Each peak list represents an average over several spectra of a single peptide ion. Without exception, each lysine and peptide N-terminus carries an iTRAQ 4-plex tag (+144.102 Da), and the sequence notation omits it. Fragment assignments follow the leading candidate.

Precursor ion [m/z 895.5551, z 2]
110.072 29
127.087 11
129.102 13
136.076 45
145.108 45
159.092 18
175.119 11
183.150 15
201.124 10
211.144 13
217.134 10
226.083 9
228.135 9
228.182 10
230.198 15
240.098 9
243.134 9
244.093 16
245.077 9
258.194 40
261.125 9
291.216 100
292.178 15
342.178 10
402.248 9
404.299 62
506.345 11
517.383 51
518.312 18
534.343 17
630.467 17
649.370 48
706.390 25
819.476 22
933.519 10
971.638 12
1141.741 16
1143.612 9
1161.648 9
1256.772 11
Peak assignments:
136.08  Imm-Y
145.11  cleaved tag
228.14  IN internal
230.20  a1
258.19  b1
291.22  y1
342.18  INN internal
404.30  y2
506.35  a3
517.38  y3
534.34  b3
630.47  y4
649.37  b4
706.39  b5
819.48  b6
933.52  b7
971.64  y7
1141.74  y9
1143.61  b9-NH3
1256.77  y10
Suggested sequence: LLYDGINNLIILK
Confidence in the match: secure
Runners-up: none close
Formula: C79[13C]6H144N18[15N]2O21
Share of listed intensity explained: 69%
Bond coverage: 10 of 12
Order not fixed by the main ion series: L2-Y3, N8-L9

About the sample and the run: Source species: Plasmodium falciparum. Fragmentation mode: HCD.